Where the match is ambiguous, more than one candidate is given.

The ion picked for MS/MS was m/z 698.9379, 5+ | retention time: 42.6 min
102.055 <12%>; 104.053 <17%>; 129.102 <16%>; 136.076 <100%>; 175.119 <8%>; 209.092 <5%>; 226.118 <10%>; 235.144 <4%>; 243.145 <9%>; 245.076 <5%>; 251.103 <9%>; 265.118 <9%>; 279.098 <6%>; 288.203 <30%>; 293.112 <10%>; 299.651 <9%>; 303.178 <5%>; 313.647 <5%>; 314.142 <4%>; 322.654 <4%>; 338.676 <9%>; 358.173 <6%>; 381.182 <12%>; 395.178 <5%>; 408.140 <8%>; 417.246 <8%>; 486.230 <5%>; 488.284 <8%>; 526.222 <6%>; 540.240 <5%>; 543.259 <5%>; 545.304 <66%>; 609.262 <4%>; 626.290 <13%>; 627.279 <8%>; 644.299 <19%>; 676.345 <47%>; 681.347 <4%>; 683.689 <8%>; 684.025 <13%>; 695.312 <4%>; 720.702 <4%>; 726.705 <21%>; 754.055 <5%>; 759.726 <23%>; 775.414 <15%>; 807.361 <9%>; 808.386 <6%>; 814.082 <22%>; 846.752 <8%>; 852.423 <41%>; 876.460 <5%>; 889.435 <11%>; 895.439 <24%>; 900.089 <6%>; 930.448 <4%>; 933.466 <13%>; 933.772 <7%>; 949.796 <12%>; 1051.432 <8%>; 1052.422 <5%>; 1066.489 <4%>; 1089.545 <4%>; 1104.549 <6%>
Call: NKDQGTYEDYVEGLRVFDKEGNGTVMGAEIR
Probability correct: 0.99
Mods: none
Molecular formula: C149H232N42O53S
Monoisotopic mass: 3489.6471 Da
Explained intensity: 82%
Bond coverage: 20 of 30
Ions assigned:
mz,ion
102.055,imm(E)
104.053,imm(M)
136.076,imm(Y)
175.119,y1
226.118,b2-NH3
243.145,b2
245.076,int(ED)
251.103,int(DY-CO)
265.118,int(TY)
279.098,int(DY)
288.203,y2
293.112,int(YE)
313.647,b6-H2O++
314.142,b6-NH3++
322.654,b6++
338.676,y6++
358.173,b3
395.178,b7-H2O++
408.140,int(YED)
417.246,y3
486.230,b4
488.284,y4
526.222,b9++
545.304,y5
626.290,b6-H2O
627.279,b6-NH3
644.299,b6
676.345,y6
681.347,y13++
683.689,y19+++
684.025,y19+++ isotope
726.705,y20+++
759.726,y21+++
775.414,y7
807.361,b7
814.082,y22+++
852.423,y23+++
876.460,y8
895.439,y24+++
949.796,y25+++
1051.432,b9
1089.545,y20++
1104.549,y11

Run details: Taxon: Homo sapiens. Recorded for this sample: strain: HUVEC; material: endothelial cell lysate immunoprecipitate; genotype: p130Cas 15F mutant overexpression; treatment: VEGF; time: 60 min; extract: p130Cas IP; method: nanoLC-MS/MS Q Exactive, label-free DDA. Enzymatic digestion was performed using trypsin. Spectra were acquired by HCD fragmentation.